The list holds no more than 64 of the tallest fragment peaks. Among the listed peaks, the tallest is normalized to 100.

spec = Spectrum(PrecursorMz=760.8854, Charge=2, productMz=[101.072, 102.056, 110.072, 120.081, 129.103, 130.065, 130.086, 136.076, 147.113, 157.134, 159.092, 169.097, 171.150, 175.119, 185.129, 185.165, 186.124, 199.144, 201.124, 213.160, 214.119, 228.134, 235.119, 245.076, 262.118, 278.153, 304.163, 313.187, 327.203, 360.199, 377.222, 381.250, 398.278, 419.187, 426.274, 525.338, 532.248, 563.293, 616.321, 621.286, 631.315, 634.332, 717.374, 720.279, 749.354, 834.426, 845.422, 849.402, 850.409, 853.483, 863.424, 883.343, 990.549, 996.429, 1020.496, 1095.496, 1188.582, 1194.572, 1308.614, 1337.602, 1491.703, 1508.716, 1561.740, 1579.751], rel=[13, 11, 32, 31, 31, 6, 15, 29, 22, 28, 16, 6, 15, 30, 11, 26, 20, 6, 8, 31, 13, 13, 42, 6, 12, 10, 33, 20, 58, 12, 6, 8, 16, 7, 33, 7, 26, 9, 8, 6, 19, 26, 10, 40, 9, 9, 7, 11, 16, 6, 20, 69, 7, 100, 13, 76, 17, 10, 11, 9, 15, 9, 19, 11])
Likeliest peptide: VLNVVIYGEDDER
Match confidence: almost certain
Next best: none
PTMs: none; Monoisotopic mass: 1519.7518 Da; Mass error: +2.9 ppm; Explained intensity: 53%; Bond coverage: 9 of 12; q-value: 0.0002; Source protein: Uncharacterized protein (Tb08.28A12.300, Q57WK2); Position in protein: 131-143
What each peak is: imm. E 102.056, imm. Y 136.076, internal-VV-CO 171.150, y1 175.119, a2 185.165, internal-NV-CO 186.124, internal-VV 199.144, b2 213.160, internal-NV 214.119, internal-LN 228.134, internal-ED 245.076, y2 304.163, internal-NVV 313.187, b3 327.203, a4 398.278, y3 419.187, b4 426.274, b5 525.338, y6 720.279, y7 883.343, y8 996.429, y9 1095.496, y10 1194.572, y11 1308.614

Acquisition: Derived from Trypanosoma brucei. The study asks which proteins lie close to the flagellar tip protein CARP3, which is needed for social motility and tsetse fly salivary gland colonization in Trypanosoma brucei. Protease used: trypsin. The mass spectrometer was Q Exactive. Note that fragments of known charge are reported as if singly charged.